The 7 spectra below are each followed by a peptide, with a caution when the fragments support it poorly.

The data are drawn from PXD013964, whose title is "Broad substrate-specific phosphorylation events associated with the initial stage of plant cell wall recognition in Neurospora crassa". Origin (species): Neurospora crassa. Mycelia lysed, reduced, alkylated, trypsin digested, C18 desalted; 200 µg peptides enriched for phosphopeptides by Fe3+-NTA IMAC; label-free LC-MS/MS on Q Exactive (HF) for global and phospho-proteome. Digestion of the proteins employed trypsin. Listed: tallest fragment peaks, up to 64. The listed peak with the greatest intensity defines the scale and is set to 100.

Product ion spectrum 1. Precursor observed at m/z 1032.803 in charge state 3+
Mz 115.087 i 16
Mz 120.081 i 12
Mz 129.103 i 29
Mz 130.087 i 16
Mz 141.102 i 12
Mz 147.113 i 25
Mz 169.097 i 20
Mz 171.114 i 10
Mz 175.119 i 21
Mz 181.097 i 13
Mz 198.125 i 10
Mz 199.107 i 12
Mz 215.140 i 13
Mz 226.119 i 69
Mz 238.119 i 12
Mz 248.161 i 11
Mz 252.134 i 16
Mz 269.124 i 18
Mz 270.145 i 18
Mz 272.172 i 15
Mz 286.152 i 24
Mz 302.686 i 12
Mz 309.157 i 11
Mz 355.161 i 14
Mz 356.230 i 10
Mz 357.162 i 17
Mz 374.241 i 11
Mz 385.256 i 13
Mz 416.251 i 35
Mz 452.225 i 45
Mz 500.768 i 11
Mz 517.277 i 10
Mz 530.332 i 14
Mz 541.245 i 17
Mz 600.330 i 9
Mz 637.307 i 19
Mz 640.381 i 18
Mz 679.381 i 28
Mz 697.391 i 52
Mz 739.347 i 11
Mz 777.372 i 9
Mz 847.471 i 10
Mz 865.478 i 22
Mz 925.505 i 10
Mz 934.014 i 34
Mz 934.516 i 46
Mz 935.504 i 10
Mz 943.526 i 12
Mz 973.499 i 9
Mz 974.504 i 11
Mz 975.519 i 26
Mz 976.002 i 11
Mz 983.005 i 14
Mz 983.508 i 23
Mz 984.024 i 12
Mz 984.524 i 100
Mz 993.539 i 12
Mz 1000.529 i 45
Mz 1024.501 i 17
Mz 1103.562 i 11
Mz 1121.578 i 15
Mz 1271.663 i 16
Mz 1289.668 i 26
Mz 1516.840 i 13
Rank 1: LEDDGPTSAPTPATM[+15.9949]GT[+79.9663]PQMPQMNGVQVK with an M+2 precursor (doubtful, 35%); or LEDDGPTSAPT[+79.9663]PATM[+15.9949]GTPQMPQMNGVQVK with an M+2 precursor (doubtful, 10%); or LEDDGPTS[+79.9663]APTPATM[+15.9949]GTPQMPQMNGVQVK with an M+2 precursor (doubtful, 5%)
Same sequence; the site is what is uncertain.
Precursor neutral mass: 3095.387 Da (M+2 peak)
Assigned peaks (top candidate): 129.103 y1-H2O, 130.087 y1-NH3, 147.113 y1, 215.140 a2, 356.230 y3-H2O, 374.241 y3, 500.768 y9 2+, 530.332 y5, 983.508 y9-NH3, 1000.529 y9

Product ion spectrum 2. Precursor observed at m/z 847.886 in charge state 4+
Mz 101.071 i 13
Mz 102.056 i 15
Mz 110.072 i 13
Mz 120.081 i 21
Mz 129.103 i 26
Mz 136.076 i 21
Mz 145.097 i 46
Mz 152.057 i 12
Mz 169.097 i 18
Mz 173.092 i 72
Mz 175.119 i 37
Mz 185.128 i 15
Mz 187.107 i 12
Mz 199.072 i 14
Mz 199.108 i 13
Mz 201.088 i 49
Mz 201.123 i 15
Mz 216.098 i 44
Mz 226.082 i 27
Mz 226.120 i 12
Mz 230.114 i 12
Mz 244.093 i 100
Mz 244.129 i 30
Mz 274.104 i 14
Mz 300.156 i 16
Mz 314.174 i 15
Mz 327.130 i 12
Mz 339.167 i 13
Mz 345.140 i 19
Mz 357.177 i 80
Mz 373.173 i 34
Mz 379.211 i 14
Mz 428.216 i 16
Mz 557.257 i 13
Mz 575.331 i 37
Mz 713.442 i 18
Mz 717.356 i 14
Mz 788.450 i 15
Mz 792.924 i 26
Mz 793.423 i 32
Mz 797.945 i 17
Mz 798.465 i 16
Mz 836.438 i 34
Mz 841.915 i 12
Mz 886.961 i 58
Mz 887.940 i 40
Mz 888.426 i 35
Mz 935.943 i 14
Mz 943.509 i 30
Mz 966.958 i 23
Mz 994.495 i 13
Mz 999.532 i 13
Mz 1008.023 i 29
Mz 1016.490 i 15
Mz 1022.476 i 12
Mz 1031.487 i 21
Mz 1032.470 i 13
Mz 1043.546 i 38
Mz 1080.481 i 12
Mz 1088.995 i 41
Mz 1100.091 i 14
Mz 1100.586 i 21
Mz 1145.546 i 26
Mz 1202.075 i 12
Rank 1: TAAEVADSAALLDEGT[+79.9663]PEDRVSDEEAGKTGFR with an M+1 precursor (tentative, 50%); or TAAEVADSAALLDEGTPEDRVS[+79.9663]DEEAGKTGFR with an M+1 precursor (doubtful, 35%)
Same sequence; the site is what is uncertain.
Taxon: Neurospora crassa | Precursor neutral mass: 3387.515 Da (M+1 peak)
Assigned peaks (top candidate): 102.056 immonium E, 120.081 immonium F, 145.097 a2, 173.092 b2, 175.119 y1, 226.120 b3-H2O, 230.114 int. SAA, 244.129 b3, 274.104 int. ADS, 300.156 int. AEV, 345.140 int. ADSA, 373.173 b4, 379.211 y3, 717.356 y13-H2O 2+, 966.958 y18-H3PO4 2+, 994.495 y9, 1031.487 y19-H3PO4 2+, 1088.995 y20-H3PO4 2+, 1202.075 y22-H3PO4 2+

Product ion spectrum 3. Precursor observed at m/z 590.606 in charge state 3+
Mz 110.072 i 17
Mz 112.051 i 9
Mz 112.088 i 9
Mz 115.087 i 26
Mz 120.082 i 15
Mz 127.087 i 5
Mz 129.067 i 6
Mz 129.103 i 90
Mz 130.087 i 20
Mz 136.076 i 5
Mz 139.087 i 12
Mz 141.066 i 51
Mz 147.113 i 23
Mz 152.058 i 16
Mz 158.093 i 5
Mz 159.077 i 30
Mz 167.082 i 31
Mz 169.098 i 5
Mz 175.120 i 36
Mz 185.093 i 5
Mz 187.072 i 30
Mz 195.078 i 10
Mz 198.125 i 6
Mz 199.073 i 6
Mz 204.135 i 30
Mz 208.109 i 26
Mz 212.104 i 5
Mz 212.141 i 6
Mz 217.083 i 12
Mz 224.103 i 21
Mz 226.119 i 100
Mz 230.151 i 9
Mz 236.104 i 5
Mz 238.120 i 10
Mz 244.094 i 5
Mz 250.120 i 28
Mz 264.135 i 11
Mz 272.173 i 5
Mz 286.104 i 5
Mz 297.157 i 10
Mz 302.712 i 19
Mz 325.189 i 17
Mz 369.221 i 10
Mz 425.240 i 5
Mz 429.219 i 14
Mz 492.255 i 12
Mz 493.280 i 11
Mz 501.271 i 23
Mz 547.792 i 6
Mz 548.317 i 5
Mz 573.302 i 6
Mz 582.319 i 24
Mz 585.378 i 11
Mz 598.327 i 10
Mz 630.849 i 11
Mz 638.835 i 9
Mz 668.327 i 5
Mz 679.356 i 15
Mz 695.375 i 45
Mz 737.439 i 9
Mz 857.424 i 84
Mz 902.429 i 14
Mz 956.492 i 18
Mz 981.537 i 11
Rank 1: ADSSSELGTKPPS[+79.9663]LDGK with an M+1 precursor (leaning, 70%)
Precursor neutral mass: 1768.796 Da (M+1 peak)
Assigned peaks: 129.103 y1-H2O, 130.087 y1-NH3, 147.113 y1, 159.077 a2, 187.072 b2, 204.135 y2, 208.109 y4-NH3 2+, 501.271 y5-H3PO4, 598.327 y6-H3PO4, 695.375 y7-H3PO4, 981.537 y10-H3PO4

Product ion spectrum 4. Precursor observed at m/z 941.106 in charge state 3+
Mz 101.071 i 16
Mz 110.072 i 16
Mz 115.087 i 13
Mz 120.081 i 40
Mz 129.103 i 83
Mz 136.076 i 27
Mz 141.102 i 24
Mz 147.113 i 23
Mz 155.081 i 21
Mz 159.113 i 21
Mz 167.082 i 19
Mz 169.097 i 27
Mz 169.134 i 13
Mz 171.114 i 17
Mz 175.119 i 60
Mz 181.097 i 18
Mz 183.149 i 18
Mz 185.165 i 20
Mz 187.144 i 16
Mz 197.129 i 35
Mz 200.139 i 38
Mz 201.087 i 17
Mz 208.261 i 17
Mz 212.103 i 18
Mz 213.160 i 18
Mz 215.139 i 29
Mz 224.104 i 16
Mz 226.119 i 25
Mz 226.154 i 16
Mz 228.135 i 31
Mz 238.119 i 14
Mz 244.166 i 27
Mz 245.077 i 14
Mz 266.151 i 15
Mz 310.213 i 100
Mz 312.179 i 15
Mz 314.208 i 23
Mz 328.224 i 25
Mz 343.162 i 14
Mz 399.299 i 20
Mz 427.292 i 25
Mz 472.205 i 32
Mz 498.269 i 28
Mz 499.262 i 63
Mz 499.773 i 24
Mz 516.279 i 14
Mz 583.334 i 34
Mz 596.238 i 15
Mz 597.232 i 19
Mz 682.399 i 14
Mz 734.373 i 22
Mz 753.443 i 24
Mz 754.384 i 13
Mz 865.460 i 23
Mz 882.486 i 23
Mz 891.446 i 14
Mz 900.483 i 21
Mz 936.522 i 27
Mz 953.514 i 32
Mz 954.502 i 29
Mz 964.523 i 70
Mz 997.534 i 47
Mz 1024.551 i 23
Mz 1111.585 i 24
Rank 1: MN[+0.9840]GFNARVFS[+79.9663]QAVGYTPHHKEPPR (tentative, 55%)
Precursor neutral mass: 2820.296 Da
Assigned peaks: 101.071 immonium Q, 110.072 immonium H, 120.081 immonium F, 136.076 immonium Y, 175.119 y1, 498.269 y4, 900.483 y7, 997.534 y8

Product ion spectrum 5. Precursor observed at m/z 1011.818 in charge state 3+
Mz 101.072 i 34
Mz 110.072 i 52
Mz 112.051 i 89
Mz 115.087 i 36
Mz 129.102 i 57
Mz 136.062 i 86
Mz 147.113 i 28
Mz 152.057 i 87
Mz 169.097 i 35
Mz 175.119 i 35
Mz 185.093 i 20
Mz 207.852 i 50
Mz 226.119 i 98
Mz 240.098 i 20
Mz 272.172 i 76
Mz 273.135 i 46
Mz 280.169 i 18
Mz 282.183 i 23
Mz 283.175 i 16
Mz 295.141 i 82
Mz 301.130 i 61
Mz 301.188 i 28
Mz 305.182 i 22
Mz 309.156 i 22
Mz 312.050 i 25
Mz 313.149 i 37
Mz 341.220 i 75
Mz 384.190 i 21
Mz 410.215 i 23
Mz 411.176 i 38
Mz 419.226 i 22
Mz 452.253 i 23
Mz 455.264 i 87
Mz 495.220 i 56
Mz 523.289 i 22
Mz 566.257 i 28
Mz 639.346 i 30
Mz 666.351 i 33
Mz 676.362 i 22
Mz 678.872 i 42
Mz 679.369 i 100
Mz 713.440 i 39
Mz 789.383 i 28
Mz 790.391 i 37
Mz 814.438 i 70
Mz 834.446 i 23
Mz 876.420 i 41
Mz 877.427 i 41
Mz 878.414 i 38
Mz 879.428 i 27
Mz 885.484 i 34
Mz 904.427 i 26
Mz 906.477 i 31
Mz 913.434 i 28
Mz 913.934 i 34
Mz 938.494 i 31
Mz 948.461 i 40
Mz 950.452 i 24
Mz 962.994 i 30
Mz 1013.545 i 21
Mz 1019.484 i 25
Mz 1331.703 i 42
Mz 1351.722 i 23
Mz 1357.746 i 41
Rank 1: TGGPQTTSPAAQSTASAS[+79.9663]PQIQAPSPETKR with an M+1 precursor (doubtful, 20%); or TGGPQTTS[+79.9663]PAAQSTASASPQIQAPSPETKR with an M+1 precursor (doubtful, 15%); or TGGPQTTSPAAQSTAS[+79.9663]ASPQIQAPSPETKR with an M+1 precursor (doubtful, 5%); or TGGPQTTSPAAQS[+79.9663]TASASPQIQAPSPETKR with an M+1 precursor (doubtful, 5%)
Same sequence; the site is what is uncertain.
Precursor neutral mass: 3032.432 Da (M+1 peak)
Assigned peaks (top candidate): 101.072 immonium Q, 175.119 y1, 295.141 b4-H2O, 313.149 b4, 676.362 y12 2+, 814.438 y7, 885.484 y8, 1013.545 y9, 1351.722 y12

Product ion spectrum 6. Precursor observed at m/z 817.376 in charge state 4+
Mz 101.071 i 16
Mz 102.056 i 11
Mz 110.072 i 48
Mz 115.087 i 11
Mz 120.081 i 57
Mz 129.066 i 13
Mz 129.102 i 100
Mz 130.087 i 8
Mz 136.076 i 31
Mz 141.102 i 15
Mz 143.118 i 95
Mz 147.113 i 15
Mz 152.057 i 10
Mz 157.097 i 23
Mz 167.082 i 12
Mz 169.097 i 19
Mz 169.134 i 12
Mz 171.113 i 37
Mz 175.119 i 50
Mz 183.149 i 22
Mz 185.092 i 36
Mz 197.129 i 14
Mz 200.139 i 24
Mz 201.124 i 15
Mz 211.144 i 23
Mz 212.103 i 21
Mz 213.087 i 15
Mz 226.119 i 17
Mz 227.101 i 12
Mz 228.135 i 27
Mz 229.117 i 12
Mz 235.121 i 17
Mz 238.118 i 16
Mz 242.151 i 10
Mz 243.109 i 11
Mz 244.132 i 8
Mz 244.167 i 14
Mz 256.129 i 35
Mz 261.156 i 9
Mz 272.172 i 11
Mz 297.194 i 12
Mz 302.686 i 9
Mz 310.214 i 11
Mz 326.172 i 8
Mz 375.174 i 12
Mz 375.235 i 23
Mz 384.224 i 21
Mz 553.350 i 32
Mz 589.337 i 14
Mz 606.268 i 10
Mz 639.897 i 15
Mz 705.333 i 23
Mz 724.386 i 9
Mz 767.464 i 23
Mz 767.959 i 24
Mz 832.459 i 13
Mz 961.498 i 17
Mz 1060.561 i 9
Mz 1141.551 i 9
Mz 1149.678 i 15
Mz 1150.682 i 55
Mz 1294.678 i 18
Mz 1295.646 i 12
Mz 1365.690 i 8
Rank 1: AVGANPNYVHTS[+79.9663]GVDSNHASFVEGSVVDSLR with an M+1 precursor (doubtful, 20%); or AVGANPNYVHTSGVDS[+79.9663]NHASFVEGSVVDSLR with an M+1 precursor (doubtful, 20%); or AVGANPNYVHT[+79.9663]SGVDSNHASFVEGSVVDSLR with an M+1 precursor (doubtful, 15%); or AVGANPNY[+79.9663]VHTSGVDSNHASFVEGSVVDSLR with an M+1 precursor (doubtful, 10%)
Same sequence; the site is what is uncertain.
Precursor neutral mass: 3265.475 Da (M+1 peak)
Assigned peaks (top candidate): 102.056 immonium E, 110.072 immonium H, 120.081 immonium F, 136.076 immonium Y, 143.118 a2, 171.113 b2, 175.119 y1, 200.139 a3, 226.119 int. GSV-H2O, 228.135 b3, 243.109 int. GAN, 244.132 int. GSV, 375.235 y3, 589.337 y5, 832.459 y8, 961.498 y9, 1060.561 y10, 1141.551 y22-H3PO4 2+, 1294.678 y12, 1365.690 y13

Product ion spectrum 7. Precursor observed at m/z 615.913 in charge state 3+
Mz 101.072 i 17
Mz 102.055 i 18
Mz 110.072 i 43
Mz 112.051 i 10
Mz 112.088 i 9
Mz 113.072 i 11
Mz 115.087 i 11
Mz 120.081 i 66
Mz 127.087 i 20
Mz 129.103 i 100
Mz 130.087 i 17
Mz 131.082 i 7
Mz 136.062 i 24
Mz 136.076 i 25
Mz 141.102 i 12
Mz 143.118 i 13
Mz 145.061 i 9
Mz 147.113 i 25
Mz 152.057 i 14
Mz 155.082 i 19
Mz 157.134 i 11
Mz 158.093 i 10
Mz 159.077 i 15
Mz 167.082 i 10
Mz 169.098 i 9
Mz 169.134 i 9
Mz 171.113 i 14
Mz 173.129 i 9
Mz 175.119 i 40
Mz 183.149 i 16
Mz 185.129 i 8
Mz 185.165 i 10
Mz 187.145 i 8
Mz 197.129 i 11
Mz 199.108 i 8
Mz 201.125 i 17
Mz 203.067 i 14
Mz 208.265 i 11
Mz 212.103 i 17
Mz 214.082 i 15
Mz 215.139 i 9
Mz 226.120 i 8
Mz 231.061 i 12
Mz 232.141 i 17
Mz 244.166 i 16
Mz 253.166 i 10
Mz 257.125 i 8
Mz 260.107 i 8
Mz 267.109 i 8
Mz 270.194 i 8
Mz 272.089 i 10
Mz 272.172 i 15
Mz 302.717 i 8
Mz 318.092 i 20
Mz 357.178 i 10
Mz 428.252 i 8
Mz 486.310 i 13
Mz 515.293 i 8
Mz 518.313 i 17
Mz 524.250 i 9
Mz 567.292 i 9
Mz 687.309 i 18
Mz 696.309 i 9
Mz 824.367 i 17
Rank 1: SGS[+79.9663]AASVDEHHYYEGR with an M+1 precursor (leaning, 75%); or SGSAAS[+79.9663]VDEHHYYEGR with an M+1 precursor (doubtful, 10%); or S[+79.9663]GSAASVDEHHYYEGR with an M+1 precursor (doubtful, 10%)
Same sequence; the site is what is uncertain.
Taxon: Neurospora crassa | Precursor neutral mass: 1844.717 Da (M+1 peak)
Assigned peaks (top candidate): 102.055 immonium E, 110.072 immonium H, 112.088 immonium R-NH3, 136.076 immonium Y, 145.061 b2, 158.093 y1-NH3, 175.119 y1, 214.082 b3-H3PO4, 232.141 y2, 524.250 y4, 687.309 y5, 696.309 y11 2+, 824.367 y6